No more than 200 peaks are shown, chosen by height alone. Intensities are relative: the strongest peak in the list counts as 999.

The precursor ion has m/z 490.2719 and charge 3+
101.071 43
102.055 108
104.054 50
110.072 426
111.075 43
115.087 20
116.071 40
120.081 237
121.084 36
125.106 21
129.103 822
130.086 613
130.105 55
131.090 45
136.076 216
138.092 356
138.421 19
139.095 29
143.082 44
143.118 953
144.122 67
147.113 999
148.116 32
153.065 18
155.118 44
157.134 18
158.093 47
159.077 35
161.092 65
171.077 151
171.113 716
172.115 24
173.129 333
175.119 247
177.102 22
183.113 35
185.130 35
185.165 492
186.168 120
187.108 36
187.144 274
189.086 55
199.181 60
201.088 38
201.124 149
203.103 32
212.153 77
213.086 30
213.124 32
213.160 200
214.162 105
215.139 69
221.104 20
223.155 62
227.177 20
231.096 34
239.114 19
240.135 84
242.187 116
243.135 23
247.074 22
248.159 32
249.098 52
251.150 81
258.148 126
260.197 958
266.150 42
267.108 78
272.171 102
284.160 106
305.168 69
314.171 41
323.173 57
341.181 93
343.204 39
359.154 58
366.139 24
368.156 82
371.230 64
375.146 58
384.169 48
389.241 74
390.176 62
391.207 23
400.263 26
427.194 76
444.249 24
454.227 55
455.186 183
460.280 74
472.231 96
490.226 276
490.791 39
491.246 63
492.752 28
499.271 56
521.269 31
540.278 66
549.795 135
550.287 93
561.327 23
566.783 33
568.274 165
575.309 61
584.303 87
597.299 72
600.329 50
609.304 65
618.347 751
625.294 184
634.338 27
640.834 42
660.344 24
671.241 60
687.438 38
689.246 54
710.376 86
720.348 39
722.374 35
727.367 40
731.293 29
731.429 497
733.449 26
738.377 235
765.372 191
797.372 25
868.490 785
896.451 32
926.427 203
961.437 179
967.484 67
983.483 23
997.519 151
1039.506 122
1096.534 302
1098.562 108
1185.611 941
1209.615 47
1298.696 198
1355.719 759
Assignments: 147.113 = y1; 260.197 = y2; 389.241 = y3; 460.280 = y4; 561.327 = y5; 618.347 = y6; 731.429 = y7; 868.490 = y8; 499.271 = y9^2; 549.795 = y10^2; 1185.611 = y11; 1298.696 = y12; 1355.719 = y13; 171.113 = b2; 371.230 = b4; 738.377 = b7; 1209.615 = b12; 129.103 = y1-18; 130.086 = y1-17; 242.187 = y2-18; 600.329 = y6-18; 584.303 = y11-18^2; 143.118 = a2; 159.077 = GT internal; 161.092 = ST-28 internal; 171.077 = ST-18 internal; 173.129 = LS-28 internal; 183.113 = LS-18 internal; 189.086 = ST internal; 201.088 = AE internal; 201.124 = LS internal; 203.103 = TE-28 internal; 213.086 = TE-18 internal; 215.139 = EL-28 internal; 223.155 = HI-28 internal; 231.096 = TE internal; 239.114 = EH-28 internal; 240.135 = GLS-18 internal; 243.135 = EL internal; 249.098 = EH-18 internal; 251.150 = HI internal; 258.148 = GLS internal; 267.108 = EH internal; 314.171 = AEL internal; 359.154 = GTAE internal; 368.156 = TEH internal; 455.186 = STEH internal; 102.055 = immonium E; 110.072 = immonium H; 111.075 = immonium H 13C; 130.105 = y1-18 13C; 131.090 = y1-17 13C; 144.122 = a2 13C; 148.116 = y1 13C; 172.115 = b2 13C
Hits:
  LGLSTEHIGTAELK (99%)
PTMs: none | Chemical formula: C64H109N17O22 | Calculated mass: 1467.7933 Da | Error: +0.4 ppm | Share of listed intensity explained: 64% | Backbone bonds with an ion: 13 of 13 | Neutral mass: 1467.794 Da | Order not shown by the fragments: none

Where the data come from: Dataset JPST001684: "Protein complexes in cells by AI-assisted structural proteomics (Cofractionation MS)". The sample derives from Bacillus subtilis subsp. subtilis str. 168. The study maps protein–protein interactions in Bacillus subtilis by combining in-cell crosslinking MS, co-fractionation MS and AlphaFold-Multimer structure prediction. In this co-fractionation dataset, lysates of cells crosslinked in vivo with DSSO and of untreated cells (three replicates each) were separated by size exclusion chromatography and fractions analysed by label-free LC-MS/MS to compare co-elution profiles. Experimental condition: strain: 168. Digested with trypsin. The spectra were recorded on Q Exactive.